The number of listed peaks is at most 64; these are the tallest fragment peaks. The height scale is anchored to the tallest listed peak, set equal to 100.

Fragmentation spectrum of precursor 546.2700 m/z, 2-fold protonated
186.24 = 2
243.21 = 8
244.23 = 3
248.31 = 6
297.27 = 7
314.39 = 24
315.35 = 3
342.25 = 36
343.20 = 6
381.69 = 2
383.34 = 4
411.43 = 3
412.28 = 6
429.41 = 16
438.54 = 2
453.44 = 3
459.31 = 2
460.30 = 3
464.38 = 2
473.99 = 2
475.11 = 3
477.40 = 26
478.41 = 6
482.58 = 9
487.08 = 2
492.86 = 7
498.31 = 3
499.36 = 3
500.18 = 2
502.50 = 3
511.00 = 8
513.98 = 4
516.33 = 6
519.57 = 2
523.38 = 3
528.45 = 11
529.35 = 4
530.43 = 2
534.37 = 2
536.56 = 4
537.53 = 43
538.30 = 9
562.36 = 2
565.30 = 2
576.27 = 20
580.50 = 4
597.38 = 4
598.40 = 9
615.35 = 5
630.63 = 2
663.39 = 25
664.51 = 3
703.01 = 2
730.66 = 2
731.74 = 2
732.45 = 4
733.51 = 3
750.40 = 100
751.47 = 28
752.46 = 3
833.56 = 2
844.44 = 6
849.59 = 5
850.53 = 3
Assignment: AGNVSSVNN[Deamidated]TK - possible; AGNVSSVN[Deamidated]NTK - possible
Peak labels (best match): b_3 = 243.21, y_2 = 248.31, a_4 = 314.39, b_4 = 342.25, b_5-NH3 = 412.28, b_5 = 429.41, y_4-H2O = 459.31, y_4-NH3 = 460.30, y_4 = 477.40, y_4+i = 478.41, y_9^2 = 482.58, b_6-H2O = 498.31, b_6-NH3 = 499.36, b_6 = 516.33, prec-H2O^2 = 537.53, y_5 = 576.27, b_7-H2O = 597.38, b_7-NH3 = 598.40, b_7 = 615.35, y_6 = 663.39, y_6+i = 664.51, y_7-H2O = 732.45, y_7 = 750.40, y_7+i = 751.47, b_9 = 844.44, y_8 = 849.59, y_8+i = 850.53

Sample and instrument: The study covers Bathymodiolus thermophilus and Bathymodiolus azoricus. Recorded for this sample: material: gill tissue. enzyme=trypsin. Expect fragment mass errors of up to 0.5 m/z.